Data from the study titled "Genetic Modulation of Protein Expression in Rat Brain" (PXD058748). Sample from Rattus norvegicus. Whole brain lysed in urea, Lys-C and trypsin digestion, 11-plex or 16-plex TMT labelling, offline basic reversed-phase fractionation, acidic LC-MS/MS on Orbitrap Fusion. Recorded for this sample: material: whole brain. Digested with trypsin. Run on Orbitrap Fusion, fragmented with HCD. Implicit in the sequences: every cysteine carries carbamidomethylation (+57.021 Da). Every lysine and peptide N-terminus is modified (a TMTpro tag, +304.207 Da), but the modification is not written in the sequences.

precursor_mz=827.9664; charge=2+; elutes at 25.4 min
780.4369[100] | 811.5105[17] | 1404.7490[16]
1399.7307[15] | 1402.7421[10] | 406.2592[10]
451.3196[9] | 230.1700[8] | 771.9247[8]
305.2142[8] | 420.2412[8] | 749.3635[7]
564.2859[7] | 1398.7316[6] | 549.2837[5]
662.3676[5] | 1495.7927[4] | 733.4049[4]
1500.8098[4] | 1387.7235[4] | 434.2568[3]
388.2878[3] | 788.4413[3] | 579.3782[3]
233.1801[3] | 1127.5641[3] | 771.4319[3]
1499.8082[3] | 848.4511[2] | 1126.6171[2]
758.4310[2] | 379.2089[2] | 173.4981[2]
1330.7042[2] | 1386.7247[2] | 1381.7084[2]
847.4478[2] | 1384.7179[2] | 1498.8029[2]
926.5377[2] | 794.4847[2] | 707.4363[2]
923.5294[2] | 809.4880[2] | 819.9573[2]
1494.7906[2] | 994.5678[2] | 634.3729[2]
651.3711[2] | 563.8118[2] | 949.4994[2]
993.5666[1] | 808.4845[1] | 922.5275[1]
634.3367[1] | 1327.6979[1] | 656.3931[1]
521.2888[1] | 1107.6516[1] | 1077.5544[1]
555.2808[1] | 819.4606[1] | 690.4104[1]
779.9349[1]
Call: DELANTQQK
ID confidence: 0.90
Modifications: only the fixed ones
Chemical formula: C58[13C]14H121N15[15N]4O24
Calculated mass: 1653.9183 Da
Explained intensity: 17%
Bond coverage: 8 of 8
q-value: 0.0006
Stretches of unproven order: none
Peaks accounted for:
305.2142,whole tag
420.2412,b1
451.3196,y1
521.2888,a2
549.2837,b2
579.3782,y2
634.3729,a3
662.3676,b3
690.4104,y3-NH3
707.4363,y3
733.4049,b4
808.4845,y4
819.4606,p-NH3^2
819.9573,p-NH3^2 isotope
847.4478,b5
922.5275,y5
993.5666,y6
994.5678,y6 isotope